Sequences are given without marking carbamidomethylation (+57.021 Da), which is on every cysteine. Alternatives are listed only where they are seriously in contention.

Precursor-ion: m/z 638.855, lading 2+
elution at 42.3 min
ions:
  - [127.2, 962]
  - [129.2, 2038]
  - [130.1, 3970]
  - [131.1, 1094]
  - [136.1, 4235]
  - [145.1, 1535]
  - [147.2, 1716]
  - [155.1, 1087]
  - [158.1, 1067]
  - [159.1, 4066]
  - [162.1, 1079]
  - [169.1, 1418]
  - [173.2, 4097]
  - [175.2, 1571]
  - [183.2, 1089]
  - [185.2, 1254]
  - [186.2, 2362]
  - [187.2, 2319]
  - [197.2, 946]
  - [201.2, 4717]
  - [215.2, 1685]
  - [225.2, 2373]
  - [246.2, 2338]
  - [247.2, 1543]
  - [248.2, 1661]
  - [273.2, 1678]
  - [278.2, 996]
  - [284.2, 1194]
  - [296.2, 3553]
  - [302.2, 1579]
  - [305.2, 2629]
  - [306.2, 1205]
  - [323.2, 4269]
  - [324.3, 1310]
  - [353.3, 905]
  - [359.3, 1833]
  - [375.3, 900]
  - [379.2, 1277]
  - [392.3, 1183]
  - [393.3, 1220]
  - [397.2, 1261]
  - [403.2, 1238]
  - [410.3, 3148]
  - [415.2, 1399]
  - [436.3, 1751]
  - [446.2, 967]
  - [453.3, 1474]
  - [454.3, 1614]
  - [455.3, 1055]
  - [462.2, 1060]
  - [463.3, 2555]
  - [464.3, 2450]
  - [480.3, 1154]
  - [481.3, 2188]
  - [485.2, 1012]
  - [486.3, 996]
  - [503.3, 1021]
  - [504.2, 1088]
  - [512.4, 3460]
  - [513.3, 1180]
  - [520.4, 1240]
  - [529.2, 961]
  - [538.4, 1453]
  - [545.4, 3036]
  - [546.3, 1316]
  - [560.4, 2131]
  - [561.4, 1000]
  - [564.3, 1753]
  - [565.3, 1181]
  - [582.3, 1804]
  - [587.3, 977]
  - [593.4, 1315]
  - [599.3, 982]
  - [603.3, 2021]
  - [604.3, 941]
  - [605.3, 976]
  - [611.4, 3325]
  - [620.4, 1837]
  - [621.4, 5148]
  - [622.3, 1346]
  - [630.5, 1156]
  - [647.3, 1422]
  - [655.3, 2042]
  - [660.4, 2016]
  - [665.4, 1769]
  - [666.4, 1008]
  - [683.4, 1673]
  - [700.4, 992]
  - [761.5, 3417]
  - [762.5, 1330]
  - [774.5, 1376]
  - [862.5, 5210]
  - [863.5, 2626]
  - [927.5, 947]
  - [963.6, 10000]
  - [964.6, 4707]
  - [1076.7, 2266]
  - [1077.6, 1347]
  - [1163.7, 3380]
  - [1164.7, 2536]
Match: ISITTTDGEIVK
Est. probability: 99%
Elemental formula: C55H97N13O21 | Calculated mass: 1275.6922 Da | Intensity explained: 36% | Backbone bonds with an ion: 10 of 11 | Taxon: Trypanosoma brucei
Fragment ions:
m/z 129.2: y1-H2O+
m/z 130.1: y1-NH3+
m/z 147.2: y1+
m/z 173.2: a2+
m/z 183.2: b2-H2O+
m/z 201.2: b2+
m/z 246.2: y2+
m/z 296.2: b3-H2O+
m/z 359.3: y3+
m/z 397.2: b4-H2O+
m/z 415.2: b4+
m/z 545.4: y5+
m/z 546.3: y5+ isotope
m/z 660.4: y6+
m/z 761.5: y7+
m/z 762.5: y7+ isotope
m/z 862.5: y8+
m/z 863.5: y8+ isotope
m/z 963.6: y9+
m/z 964.6: y9+ isotope
m/z 1076.7: y10+
m/z 1077.6: y10+ isotope
m/z 1163.7: y11+
m/z 1164.7: y11+ isotope

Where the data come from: Sample organism: Trypanosoma brucei. Conditions of this sample: strain: procyclic form 29-13; material: mitochondrial extract; extract: streptavidin pulldown of biotinylated proteins; genotype: RESC8-TurboID, RESC14 RNAi. The proteins underwent trypsin digestion. The mass spectrometer used was Orbitrap Fusion Lumos, with HCD as the fragmentation method. Expect fragment mass errors of up to 0.5 m/z.